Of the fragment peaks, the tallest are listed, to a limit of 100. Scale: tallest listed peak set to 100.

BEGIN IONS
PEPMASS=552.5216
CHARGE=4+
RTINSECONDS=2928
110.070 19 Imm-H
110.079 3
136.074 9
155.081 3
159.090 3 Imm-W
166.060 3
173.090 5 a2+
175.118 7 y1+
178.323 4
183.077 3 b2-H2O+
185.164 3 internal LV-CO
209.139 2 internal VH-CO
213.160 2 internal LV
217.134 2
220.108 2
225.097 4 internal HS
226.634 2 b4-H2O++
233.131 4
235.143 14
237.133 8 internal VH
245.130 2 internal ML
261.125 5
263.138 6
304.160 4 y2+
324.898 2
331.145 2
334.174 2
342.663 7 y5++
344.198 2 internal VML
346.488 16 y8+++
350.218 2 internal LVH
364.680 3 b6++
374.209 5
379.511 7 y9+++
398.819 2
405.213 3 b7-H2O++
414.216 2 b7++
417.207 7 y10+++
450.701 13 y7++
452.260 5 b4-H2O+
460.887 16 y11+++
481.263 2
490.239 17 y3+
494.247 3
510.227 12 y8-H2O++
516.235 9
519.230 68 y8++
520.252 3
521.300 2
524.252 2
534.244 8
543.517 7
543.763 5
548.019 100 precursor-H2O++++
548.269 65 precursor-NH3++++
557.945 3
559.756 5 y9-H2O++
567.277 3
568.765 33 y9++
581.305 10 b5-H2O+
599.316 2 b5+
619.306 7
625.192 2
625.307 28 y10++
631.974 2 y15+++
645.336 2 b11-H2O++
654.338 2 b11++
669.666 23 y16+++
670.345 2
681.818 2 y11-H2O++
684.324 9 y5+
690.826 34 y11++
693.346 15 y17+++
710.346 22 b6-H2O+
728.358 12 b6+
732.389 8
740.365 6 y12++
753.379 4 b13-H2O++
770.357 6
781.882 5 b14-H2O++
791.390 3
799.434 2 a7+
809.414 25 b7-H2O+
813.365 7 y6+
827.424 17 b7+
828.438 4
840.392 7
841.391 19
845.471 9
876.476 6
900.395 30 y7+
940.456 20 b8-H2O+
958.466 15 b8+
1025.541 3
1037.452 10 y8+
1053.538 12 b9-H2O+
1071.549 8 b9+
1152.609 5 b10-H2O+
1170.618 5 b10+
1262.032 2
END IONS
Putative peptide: EALREEVMLVHSEGHWER
Chance of being right: 0.99
Alternative assignments: n/a
Cleavages seen: 15 of 17
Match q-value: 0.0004
Observed mass: 2206.057 Da
Residues whose order the peaks leave open: R4-E5, G14-H15
Another precursor seems to contribute: M[Oxidation]LLIGDSGVGK/2 at m/z 553.30, with b2+ 261.125, b3+ 374.209, y7+ 619.306, y8+ 732.389, y9+ 845.471

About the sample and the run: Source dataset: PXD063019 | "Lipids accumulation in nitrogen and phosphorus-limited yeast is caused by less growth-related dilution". Organisms in this study: Yarrowia lipolytica and Rhodotorula toruloides. Sample details: strain: IFO0880; material: cells; method: label-free data-dependent acquisition, Orbitrap Fusion Lumos. Protein digestion was performed with trypsin. Frag. method: HCD.